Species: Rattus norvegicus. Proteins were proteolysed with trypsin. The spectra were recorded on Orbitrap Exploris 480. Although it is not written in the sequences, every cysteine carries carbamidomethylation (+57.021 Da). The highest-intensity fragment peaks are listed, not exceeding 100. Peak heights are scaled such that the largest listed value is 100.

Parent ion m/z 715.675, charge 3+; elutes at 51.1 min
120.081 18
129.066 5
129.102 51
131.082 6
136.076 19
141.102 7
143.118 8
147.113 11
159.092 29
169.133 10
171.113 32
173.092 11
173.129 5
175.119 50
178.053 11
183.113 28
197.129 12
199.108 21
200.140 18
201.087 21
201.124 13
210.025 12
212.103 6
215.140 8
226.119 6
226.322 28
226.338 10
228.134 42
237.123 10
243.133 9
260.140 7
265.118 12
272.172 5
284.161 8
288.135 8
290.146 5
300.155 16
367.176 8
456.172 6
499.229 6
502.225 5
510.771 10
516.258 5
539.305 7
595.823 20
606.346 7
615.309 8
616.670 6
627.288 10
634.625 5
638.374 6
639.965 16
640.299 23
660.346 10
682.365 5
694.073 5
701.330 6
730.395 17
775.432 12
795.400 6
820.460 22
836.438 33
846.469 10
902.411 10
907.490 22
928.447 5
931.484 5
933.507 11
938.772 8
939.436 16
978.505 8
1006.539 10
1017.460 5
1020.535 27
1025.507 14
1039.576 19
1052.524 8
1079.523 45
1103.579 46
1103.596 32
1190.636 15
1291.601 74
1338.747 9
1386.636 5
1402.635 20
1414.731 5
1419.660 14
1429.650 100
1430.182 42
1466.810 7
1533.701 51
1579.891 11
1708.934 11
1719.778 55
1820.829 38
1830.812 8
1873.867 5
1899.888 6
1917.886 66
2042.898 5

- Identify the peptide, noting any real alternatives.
  LNPTWNQPDQDTEAGFRR (confidence 0.99)

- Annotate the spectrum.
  [(120.081, "imm(F)"), (159.092, "imm(W)"), (175.119, "y1"), (200.140, "a2"), (228.134, "b2"), (456.172, "int PDQD"), (499.229, "int NPTW"), (606.346, "y5"), (627.288, "int PTWNQ"), (639.965, "y16+++"), (640.299, "y16+++ isotope"), (701.330, "y12-H2O++"), (836.438, "y7"), (902.411, "y15-NH3++"), (1079.523, "y9"), (1291.601, "y11"), (1402.635, "y12-NH3"), (1419.660, "y12"), (1533.701, "y13"), (1719.778, "y14"), (1820.829, "y15"), (1899.888, "y16-H2O"), (1917.886, "y16")]